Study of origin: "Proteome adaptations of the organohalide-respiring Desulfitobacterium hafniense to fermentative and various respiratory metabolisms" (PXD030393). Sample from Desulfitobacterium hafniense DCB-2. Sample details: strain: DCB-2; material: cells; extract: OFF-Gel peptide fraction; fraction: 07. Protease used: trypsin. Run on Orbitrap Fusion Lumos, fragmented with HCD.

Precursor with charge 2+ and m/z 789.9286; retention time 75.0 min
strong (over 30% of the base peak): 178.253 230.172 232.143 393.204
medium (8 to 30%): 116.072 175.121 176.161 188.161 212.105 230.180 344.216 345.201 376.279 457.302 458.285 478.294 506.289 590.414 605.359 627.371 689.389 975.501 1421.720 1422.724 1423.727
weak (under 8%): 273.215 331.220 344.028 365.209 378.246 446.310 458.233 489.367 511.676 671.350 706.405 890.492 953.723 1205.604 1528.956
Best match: (+229.16)-M(+31.99)IVTTTPNIDGR (probable)
PTMs: a TMT 6/10/11-plex tag on the N-terminus and dioxidation on M1; Chemical formula: C63[13C]4H116N17[15N]O23S; Calculated monoisotopic mass: 1577.8286 Da; Precursor error: +8.9 ppm; Intensity explained: 42%; Backbone bonds with an ion: 7 of 11; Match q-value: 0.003; Protein: UPF0145 protein Dhaf_3855 (Dhaf_3855, B8FS83); Location: 1-12; Neutral mass: 1577.843 Da
Matched peaks: y1 (175.121) | whole tag (230.172) | y2 (232.143) | a1 (365.209) | b1 (393.204) | a2 (478.294) | b2 (506.289) | b3 (605.359) | y6 (671.350) | b4 (706.405) | b6-H2O (890.492)